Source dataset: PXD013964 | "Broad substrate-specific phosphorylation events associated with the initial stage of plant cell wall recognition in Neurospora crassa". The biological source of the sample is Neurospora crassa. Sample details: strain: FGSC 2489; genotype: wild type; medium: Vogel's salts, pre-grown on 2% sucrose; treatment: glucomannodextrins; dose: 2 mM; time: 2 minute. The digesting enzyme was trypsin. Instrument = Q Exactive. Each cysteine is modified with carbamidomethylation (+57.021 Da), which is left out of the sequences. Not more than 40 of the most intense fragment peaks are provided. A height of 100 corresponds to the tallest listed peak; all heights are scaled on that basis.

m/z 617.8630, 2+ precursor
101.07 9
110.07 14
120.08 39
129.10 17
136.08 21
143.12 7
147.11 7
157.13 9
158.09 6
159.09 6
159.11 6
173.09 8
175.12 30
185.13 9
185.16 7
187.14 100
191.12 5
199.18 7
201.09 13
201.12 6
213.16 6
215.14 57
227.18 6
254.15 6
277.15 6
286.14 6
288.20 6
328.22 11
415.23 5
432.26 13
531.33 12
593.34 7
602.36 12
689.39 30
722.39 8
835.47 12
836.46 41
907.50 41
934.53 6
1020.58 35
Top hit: TIIAFSAVGSLR
Confidence: 0.99
Molecular formula: C56H95N15O16
Error: +2.7 ppm
Cleavages seen: 9 of 11
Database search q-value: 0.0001
Measured neutral mass: 1233.711 Da
Peak identities: y1 at 175.12; y2 at 288.20; y4 at 432.26; y5 at 531.33; y6 at 602.36; y7 at 689.39; y8 at 836.46; y9 at 907.50; y10 at 1020.58; b2 at 215.14; b3 at 328.22; y1-NH3 at 158.09; y4-NH3 at 415.23; a2 at 187.14; int(IA-CO) at 157.13; int(IA) at 185.13; int(II-CO) at 199.18; int(SL) at 201.12; int(II) at 227.18; F immonium at 120.08